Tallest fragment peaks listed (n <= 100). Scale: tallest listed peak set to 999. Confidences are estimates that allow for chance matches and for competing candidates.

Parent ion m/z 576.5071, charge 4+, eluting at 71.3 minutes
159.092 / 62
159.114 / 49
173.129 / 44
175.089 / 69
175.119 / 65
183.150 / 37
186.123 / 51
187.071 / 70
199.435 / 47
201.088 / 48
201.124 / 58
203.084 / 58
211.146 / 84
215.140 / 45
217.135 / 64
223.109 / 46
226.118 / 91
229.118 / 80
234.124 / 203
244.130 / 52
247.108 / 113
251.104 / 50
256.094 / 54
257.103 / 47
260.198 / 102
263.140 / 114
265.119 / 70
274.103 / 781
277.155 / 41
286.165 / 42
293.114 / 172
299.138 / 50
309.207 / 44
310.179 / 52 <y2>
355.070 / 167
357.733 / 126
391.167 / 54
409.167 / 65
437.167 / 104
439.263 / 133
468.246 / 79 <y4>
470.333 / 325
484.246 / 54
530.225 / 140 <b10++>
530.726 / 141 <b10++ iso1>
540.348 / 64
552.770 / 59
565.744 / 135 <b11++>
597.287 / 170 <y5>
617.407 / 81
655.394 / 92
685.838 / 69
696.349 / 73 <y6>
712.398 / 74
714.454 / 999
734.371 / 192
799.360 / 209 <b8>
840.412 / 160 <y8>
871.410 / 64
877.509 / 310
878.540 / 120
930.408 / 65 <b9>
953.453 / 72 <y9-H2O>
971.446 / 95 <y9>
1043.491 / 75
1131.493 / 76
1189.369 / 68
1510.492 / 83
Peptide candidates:
  ASSHSTDLMEAMAMGSVEASYK | probable, 90%
Molecular formula: C94H151N25O36S3
Monoisotopic mass: 2301.9916 Da
Precursor error: +3.3 ppm
Source protein: Isoform M1 of Pyruvate kinase PKM (Pkm, P52480-2)
Location: 401-422
Protein's organism: Mus musculus
Precursor neutral mass: 2301.999 Da
Another precursor seems to contribute: SGEYPFPLIK (2+), giving 260.198 [y2], 274.103 [b3], 437.167 [b4], 470.333 [y4], 617.407 [y5], 714.454 [y6]

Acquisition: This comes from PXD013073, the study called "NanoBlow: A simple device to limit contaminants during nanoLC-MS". The sample was sourced from Mus musculus. Whole mouse brain lysed in SDC, reduced/alkylated, trypsin digested, HLB-SPE cleanup; Easy-nLC 1000 with 7 cm C18-AQ column, 12 or 120 min gradients, Q Exactive positive mode, top-15 DDA HCD. Recorded for this sample: material: brain tryptic digest; dose: 100 ng peptide injected. The digesting enzyme was trypsin. Tandem mass spectra were obtained on Q Exactive by means of HCD fragmentation.